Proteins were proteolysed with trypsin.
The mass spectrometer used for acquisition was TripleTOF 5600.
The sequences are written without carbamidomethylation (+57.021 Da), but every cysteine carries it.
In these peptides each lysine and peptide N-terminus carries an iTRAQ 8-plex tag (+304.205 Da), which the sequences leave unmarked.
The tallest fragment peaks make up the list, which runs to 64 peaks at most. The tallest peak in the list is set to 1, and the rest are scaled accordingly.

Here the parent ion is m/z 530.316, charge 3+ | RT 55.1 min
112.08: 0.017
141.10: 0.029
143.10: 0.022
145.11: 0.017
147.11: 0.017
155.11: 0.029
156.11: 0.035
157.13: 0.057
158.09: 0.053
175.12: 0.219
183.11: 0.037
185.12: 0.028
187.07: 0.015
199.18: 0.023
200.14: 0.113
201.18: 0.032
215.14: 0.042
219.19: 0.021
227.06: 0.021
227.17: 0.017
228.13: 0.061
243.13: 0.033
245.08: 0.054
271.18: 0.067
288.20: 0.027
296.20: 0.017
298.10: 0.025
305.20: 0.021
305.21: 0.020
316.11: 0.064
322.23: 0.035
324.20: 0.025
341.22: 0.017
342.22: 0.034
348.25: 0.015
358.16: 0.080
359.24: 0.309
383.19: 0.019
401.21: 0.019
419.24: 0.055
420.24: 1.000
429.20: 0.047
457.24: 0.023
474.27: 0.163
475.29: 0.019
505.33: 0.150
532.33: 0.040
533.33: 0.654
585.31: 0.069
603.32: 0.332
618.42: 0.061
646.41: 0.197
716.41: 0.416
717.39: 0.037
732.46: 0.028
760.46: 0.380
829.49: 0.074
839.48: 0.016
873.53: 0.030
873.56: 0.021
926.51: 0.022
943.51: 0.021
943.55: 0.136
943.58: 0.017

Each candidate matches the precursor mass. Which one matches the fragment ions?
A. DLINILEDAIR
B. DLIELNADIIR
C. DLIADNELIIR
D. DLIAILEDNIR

Choose A, DLINILEDAIR. Compare the matched b and y ions: 12 for A, 6 for B, 6 for C and 6 for D.

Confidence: almost certain
Peak annotations:
- b1, 420.24
- b2, 533.33
- y6, 716.41
- b4, 760.46
- y5, 603.32
- y3, 359.24
- y1, 175.12
- b3, 646.41
- y4, 474.27
- a2, 505.33
- int(LED), 358.16
- y7, 829.49
- y5-H2O, 585.31
- y2-NH3, 271.18
- int(EDA), 316.11
- a3, 618.42
- int(ED), 245.08
- int(LEDA), 429.20
- y3-NH3, 342.22
- b5, 873.53
- a4, 732.46
- y2, 288.20
- int(EDA-H2O), 298.10
- y4-NH3, 457.24
- y8-NH3, 926.51
- y8, 943.51
- intact tag, 305.21
- int(LIN), 341.22
- int(LI), 227.17